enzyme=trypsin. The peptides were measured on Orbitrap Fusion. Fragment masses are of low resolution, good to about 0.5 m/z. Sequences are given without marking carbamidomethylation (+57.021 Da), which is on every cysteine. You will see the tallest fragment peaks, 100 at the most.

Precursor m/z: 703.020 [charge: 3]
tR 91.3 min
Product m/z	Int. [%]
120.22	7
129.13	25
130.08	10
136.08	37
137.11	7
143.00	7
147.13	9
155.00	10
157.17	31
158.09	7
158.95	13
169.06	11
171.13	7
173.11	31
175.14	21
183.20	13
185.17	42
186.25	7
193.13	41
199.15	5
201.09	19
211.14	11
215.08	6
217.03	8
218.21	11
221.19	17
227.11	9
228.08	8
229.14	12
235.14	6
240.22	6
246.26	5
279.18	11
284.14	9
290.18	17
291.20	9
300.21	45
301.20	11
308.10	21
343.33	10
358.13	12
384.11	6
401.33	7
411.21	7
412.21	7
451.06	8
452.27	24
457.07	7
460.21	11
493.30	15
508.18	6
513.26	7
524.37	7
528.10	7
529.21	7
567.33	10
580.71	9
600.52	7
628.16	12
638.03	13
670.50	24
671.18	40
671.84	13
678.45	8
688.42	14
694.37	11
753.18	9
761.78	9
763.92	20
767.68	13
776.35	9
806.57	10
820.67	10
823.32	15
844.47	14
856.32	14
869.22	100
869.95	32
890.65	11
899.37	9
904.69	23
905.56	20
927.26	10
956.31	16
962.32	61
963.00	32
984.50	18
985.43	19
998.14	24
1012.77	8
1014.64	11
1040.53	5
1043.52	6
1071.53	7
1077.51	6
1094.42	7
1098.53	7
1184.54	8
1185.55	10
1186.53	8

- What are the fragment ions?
  y(1)	175.14
y(4)	452.27
y(5)	567.33
y(5)²⁺	284.14
y(9)	1071.53
y(11)²⁺	671.18
y(13)²⁺	763.92
y(14)²⁺	820.67
y(15)²⁺	869.22
y(16)²⁺	904.69
y(17)²⁺	962.32
b(2)	185.17
b(3)	300.21
y(2)-NH3	215.08
y(6)-H2O	678.45
a(2) or y(1)-H2O	157.17
immonium F	120.22
immonium Y	136.08

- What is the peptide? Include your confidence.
  LADAPIADLRLDFEDGYGR - 0.99

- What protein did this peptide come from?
  Uncharacterized protein (MSMEI_5574, I7GFN8), residues 100 to 118; it is shared, with other genes numbering 1.